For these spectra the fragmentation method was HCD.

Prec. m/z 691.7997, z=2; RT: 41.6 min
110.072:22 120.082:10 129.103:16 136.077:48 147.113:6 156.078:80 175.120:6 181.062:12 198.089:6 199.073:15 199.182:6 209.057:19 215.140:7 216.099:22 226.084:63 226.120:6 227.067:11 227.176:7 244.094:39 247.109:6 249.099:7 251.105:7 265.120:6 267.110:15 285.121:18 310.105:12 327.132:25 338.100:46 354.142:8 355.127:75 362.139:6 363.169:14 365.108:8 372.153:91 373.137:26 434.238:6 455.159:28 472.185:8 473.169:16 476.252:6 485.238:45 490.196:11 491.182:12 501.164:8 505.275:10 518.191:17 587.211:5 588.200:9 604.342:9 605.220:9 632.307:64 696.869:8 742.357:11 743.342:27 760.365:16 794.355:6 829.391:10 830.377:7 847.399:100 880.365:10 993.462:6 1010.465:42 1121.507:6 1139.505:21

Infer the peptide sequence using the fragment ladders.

The precursor ion at m/z 691.7997 carries charge 2+, so its neutral mass is 1381.585 Da.

With water plus a proton (19.018) as the starting point, the y ladder from the C-terminus reads:
y1 156.078: +137.060 = H
y2 285.121: +129.043 = E
y3 372.153: +87.032 = S
y4 485.238: +113.085 = L/I
y5 632.307: +147.069 = F
y6 760.365: +128.058 = Q
y7 847.399: +87.034 = S
y8 1010.465: +163.066 = Y
y9 1139.505: +129.040 = E
From: last y ion; to: whole peptide (MH+); difference: 243.09 = possibly D + Q, or E + N, or G + W

b-ion series, N-terminus onward, starting at 1.007 (a proton):
b2 244.094: +243.087 = possibly D + Q, or E + N, or G + W
b3 373.137: +129.043 = E

These steps get as far as (243.087 Da)EYSQFLSEH, leaving the gaps open. L stands for leucine or isoleucine, which have the same mass.

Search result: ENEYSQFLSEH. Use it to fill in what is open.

- EN: calculated 243.086, observed 243.087
The whole peptide comes to 1381.579 Da, against 1381.585 measured.

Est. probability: 0.99
Fragment assignments: 156.078 (y(1)); 285.121 (y(2)); 372.153 (y(3)); 485.238 (y(4)); 632.307 (y(5)); 760.365 (y(6)); 847.399 (y(7)); 1010.465 (y(8)); 1139.505 (y(9)); 244.094 (b(2)); 373.137 (b(3)); 267.110 (y(2)-H2O); 354.142 (y(3)-H2O); 742.357 (y(6)-H2O); 743.342 (y(6)-NH3); 829.391 (y(7)-H2O); 830.377 (y(7)-NH3); 226.084 (b(2)-H2O); 227.067 (b(2)-NH3); 355.127 (b(3)-H2O); 518.191 (b(4)-H2O); 605.220 (b(5)-H2O); 216.099 (a(2)); 251.105 (internal YS); 363.169 (internal SQF); 476.252 (internal SQFL); 110.072 (imm. H); 120.082 (imm. F); 136.077 (imm. Y)